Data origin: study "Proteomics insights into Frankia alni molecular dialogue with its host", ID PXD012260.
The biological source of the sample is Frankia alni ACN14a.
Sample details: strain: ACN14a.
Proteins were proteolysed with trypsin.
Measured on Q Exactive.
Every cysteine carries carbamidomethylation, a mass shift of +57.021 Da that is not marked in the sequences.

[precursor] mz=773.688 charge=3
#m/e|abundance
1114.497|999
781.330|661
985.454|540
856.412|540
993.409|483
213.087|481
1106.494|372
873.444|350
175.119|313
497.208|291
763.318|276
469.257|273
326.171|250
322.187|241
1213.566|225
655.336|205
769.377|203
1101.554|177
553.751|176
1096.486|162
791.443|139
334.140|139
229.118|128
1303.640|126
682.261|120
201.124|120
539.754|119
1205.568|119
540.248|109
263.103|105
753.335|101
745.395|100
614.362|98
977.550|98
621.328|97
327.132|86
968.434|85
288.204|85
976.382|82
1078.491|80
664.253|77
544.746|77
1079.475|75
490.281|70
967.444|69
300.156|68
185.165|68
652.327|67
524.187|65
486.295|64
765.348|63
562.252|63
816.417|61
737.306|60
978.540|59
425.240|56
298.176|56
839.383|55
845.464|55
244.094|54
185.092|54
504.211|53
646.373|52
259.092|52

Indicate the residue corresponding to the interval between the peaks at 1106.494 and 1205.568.
They sit 99.074 apart, and that matches valine (V) (residue mass 99.068).

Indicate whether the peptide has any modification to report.
None to report.

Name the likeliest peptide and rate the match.
1) CPEHGTVPDLVEESNWFFR	very strong

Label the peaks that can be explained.
175.119: y1; 185.092: int(PD-CO); 201.124: int(TV); 213.087: int(PD); 229.118: int(DL); 259.092: int(EE); 298.176: int(TVP); 322.187: y2; 326.171: int(PDL); 425.240: int(VPDL); 469.257: y3; 497.208: b9^2; 544.746: b10-H2O^2; 553.751: b10^2; 655.336: y4; 664.253: b6-H2O; 682.261: b6; 753.335: a7; 763.318: b7-H2O; 769.377: y5; 781.330: b7; 839.383: y6-NH3; 856.412: y6; 967.444: y7-H2O; 968.434: y7-NH3; 985.454: y7; 993.409: b9; 1096.486: y8-H2O; 1106.494: b10; 1114.497: y8; 1205.568: b11; 1213.566: y9

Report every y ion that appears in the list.
y1, y2, y3, y4, y5, y6, y7, y8 and y9.

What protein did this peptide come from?
methionine--tRNA ligase (metG, Q0RS10), residues 144 to 162.

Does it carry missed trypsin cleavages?
Zero.

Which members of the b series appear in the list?
b6, b7, b9, b10 and b11.